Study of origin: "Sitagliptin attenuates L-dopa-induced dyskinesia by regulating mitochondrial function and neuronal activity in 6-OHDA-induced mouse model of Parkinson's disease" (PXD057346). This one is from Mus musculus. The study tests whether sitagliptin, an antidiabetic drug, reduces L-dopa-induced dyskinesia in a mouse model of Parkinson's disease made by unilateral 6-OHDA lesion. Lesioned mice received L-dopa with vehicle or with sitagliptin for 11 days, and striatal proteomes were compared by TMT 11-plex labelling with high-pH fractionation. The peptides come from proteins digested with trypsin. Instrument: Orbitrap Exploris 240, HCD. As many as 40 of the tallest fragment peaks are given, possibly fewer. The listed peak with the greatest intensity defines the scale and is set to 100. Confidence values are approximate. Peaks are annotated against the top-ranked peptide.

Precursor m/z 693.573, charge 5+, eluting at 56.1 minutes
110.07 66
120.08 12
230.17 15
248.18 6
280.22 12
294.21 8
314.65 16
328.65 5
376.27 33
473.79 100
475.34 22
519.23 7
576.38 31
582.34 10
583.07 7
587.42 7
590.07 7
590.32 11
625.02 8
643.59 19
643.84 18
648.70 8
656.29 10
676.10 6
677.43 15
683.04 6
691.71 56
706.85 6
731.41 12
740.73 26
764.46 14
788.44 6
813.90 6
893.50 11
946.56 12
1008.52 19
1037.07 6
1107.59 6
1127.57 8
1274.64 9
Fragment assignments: 110.07 imm. H | 120.08 imm. F | 230.17 cleaved tag | 294.21 b1 2+ | 376.27 y1 | 473.79 b4 2+ | 475.34 y2 | 576.38 y3 | 582.34 b9 3+ | 587.42 b1 | 625.02 b10 3+ | 648.70 b11 3+ | 677.43 y4 | 691.71 b12 3+ | 740.73 b13 3+ | 764.46 y5 | 893.50 y6 | 946.56 b4 | 1008.52 y7 | 1037.07 b12 2+ | 1107.59 y8
Peptide: [TMT6plex]-K[TMT6plex]PFDPENTK[TMT6plex]QAEFHVDESTTVK[TMT6plex] - 0.99
Mods: a TMT 6/10/11-plex tag on the N-terminus, a TMT 6/10/11-plex tag on K1, a TMT 6/10/11-plex tag on K9 and a TMT 6/10/11-plex tag on K22
Elemental formula: C144[13C]16H251N33[15N]4O47
Calculated monoisotopic mass: 3462.8806 Da
Species: Mus musculus
Stretches of unproven order: P2-D4, P5-K9